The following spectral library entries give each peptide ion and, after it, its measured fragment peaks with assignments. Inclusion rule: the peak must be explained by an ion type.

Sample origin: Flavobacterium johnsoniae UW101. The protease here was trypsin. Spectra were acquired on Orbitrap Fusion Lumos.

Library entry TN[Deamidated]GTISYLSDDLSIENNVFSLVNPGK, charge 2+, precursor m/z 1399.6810
186.123 5 y2-H2O
187.143 4 TI-CO internal
201.122 5 IS internal
204.133 19 y2
212.102 4 NP internal
215.138 4 TI internal
223.107 4 SY-CO internal
251.101 6 SY internal
256.092 12 b3-H2O
274.102 11 b3
283.175 8 y3-H2O
301.186 100 y3
328.160 6 NNV internal
346.175 5 ISY-H2O internal
357.139 21 b4-H2O
359.191 5 GTIS internal
364.185 6 ISY internal
375.149 7 b4
387.186 4 N[Deamidated]GTI internal
397.217 8 y4-H2O
398.202 20 y4-NH3
415.228 55 y4
431.175 7 LSDD internal
457.203 5 ENNV internal
460.238 15 a5
470.223 22 b5-H2O
488.233 7 b5
514.296 17 y5
557.254 9 b6-H2O
575.265 6 b6
627.380 12 y6
710.331 4 a7
714.411 25 y7
720.316 17 b7-H2O
738.326 8 b7
823.413 5 a8
833.399 10 b8-H2O
851.407 6 b8
861.477 25 y8
920.424 5 b9-H2O
960.545 7 y9
1053.462 4 b10
1074.586 6 y10
1150.487 3 b11-H2O
1168.492 7 b11
1188.629 10 y11
1281.573 4 b12
1317.669 16 y12
1350.599 5 b13-H2O
1430.752 5 y13
1517.783 11 y14
1630.862 4 y15
1947.945 5 y18
Conf.: 0.95

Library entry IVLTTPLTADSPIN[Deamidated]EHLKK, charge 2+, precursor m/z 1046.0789
185.164 53 a2
213.159 100 b2
280.164 20 SPI-H2O internal
298.175 46 SPI internal
312.190 10 TPL internal
326.242 18 b3
388.291 13 y3
409.278 22 b4-H2O
498.252 15 PLTAD internal
510.328 20 b5-H2O
525.350 19 y4
592.271 12 PIN[Deamidated]EH internal
654.391 21 y5
769.411 12 y6
782.415 14 y14++
961.553 15 y8-H2O
979.553 34 y8
1066.583 55 y9
1181.610 33 y10
1252.634 56 y11
1353.692 30 y12
1545.804 18 y14-H2O
1563.824 87 y14
1664.890 16 y15
Conf.: 0.99